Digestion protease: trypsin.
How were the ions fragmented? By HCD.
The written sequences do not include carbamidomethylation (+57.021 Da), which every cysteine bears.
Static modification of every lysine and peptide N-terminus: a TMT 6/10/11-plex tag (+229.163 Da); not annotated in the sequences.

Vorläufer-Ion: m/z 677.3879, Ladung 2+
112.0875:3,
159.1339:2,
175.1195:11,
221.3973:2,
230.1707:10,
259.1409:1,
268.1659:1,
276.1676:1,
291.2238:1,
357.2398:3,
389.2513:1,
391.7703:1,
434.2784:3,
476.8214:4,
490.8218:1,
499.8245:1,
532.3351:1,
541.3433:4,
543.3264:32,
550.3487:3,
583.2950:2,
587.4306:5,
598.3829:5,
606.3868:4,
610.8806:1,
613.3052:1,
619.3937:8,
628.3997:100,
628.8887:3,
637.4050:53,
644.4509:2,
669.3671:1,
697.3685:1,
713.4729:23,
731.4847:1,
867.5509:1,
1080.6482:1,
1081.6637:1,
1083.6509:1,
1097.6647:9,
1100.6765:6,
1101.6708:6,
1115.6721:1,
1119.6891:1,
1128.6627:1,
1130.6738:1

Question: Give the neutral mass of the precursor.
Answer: 1352.761 Da, where the mass equals 2 times (m/z − 1.00728).

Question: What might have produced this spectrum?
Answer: KGS[Phospho]PGLTR
Estimated confidence: 0.99

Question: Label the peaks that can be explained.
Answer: [(628.40, "precursor-H3PO4++"), (543.33, "y5"), (713.47, "b3-H3PO4"), (175.12, "y1"), (230.17, "tag ion"), (587.43, "b1"), (541.34, "b7-H3PO4++"), (112.09, "imm R-NH3"), (434.28, "b5-H3PO4++"), (644.45, "b2"), (259.14, "y2-NH3"), (276.17, "y2"), (389.25, "y3"), (490.82, "b6-H3PO4++"), (268.17, "int. PGL"), (867.55, "b5-H3PO4"), (669.37, "y7-H3PO4")]

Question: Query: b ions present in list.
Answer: b1 and b2.

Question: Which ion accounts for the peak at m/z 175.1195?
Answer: m/z 175.1195 = y1; the last residue (R), charge 1+.

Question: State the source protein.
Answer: PEX5-related protein (Pex5l, Q8C437), residues 376 to 383.

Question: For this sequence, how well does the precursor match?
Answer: Error +2.2 ppm vs. calculated m/z 677.3864.